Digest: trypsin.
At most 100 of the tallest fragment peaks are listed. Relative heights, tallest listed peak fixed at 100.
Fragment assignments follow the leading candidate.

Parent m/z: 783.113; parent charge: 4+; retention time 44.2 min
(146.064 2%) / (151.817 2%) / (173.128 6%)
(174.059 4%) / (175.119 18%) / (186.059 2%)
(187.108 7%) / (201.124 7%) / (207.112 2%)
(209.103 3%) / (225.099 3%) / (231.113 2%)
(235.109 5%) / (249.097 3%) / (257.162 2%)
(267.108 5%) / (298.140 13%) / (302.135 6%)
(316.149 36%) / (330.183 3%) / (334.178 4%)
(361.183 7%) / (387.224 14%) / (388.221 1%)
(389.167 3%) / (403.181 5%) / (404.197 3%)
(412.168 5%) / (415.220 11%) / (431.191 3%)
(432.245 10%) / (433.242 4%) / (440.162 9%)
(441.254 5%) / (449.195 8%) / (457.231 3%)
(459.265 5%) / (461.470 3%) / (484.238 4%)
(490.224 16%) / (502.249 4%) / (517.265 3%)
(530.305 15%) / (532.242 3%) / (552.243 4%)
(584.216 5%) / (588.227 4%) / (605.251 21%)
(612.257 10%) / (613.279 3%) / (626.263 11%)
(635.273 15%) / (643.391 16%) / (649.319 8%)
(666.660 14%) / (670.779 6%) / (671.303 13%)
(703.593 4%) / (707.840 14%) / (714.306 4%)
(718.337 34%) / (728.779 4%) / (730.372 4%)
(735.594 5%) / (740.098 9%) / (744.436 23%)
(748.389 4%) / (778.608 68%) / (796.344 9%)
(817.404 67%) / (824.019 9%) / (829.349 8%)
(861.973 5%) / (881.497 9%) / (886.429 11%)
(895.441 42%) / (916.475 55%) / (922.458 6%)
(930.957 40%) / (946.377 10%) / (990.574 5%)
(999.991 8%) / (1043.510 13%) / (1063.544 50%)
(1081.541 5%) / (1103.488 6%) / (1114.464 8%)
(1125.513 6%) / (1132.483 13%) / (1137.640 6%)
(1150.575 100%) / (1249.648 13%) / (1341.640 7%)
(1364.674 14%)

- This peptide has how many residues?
  28 residues.

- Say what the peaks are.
  y1 +R (175.119), y4 +NAV (459.265), y5 +A (530.305), y6 +L (643.391), y7 +T (744.436), y8 +H (881.497), y8++ (441.254), y12 (1341.640), y16++ (895.441), y17++ +A (930.957), y18+++ +H (666.660), b1 +(ac)-M (174.059), b3 +EH (440.162), b4++ +G (249.097), b5 +S (584.216), b8 +FTN (946.377), b10 +VS (1132.483), b11++ +H (635.273), b12++ +A (670.779), b13++ +S (714.306), y2-NH3 (257.162), y8-H2O++ (432.245), y16-H2O++ (886.429), y17-NH3++ (922.458), b10-H2O (1114.464), b11-H2O++ (626.263), b15-H2O++ (829.349), a1 (146.064), a3 (412.168), precursor-H2O++++ (778.608)

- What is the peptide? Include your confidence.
  (ac)-MEHGSFTNVSHASFTLSEEDHTLANAVR
Certainty: near certain
Alternatives: none in contention
Further peaks fit a co-eluting peptide: LSDVSFVVLDEADR [z=2] - b2 (201.124), b3 (316.149), y3 (361.183), b4 (415.220), y4 (490.224), b5 (502.249), y5 (605.251), b6 (649.319), y6 (718.337), b7 (748.389), y7 (817.404), y8 (916.475), y9 (1063.544), y10 (1150.575), y11 (1249.648), y12 (1364.674)